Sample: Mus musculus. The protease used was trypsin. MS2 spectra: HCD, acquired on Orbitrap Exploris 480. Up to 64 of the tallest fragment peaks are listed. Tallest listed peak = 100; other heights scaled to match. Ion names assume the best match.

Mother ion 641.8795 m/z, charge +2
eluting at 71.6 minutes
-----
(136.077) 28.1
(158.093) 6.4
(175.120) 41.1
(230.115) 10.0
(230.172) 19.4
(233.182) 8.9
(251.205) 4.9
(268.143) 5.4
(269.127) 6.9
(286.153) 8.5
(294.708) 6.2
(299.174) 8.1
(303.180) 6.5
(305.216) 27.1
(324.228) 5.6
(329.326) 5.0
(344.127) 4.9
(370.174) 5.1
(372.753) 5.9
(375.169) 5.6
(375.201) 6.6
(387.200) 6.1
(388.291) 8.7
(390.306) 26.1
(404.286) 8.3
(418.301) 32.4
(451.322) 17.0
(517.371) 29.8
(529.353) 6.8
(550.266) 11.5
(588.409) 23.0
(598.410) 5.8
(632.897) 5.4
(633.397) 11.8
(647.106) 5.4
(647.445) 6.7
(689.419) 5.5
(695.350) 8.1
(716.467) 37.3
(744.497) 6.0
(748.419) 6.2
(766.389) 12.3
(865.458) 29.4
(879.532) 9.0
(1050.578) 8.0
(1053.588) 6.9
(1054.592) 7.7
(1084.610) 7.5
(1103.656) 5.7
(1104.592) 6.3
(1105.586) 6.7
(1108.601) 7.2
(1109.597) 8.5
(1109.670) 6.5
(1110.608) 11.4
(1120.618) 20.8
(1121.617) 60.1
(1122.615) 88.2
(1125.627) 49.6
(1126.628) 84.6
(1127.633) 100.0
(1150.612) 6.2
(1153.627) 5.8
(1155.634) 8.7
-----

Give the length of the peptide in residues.
8 residues long.

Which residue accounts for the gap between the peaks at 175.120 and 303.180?
Taking the difference yields 128.060, in agreement with glutamine (Q), residue mass 128.059.

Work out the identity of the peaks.
175.120 y1; 303.180 y2; 695.350 y5; 766.389 y6; 865.458 y7; 418.301 b1; 517.371 b2; 588.409 b3; 716.467 b4; 879.532 b5; 158.093 y1-NH3; 286.153 y2-NH3; 387.200 y3-NH3; 550.266 y4-NH3; 390.306 a1; 299.174 VAQ internal; 136.077 immonium Y; 305.216 tag ion

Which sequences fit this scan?
(+304.21)-IVAQYTQR
How sure: 99%
Lower-ranked matches: -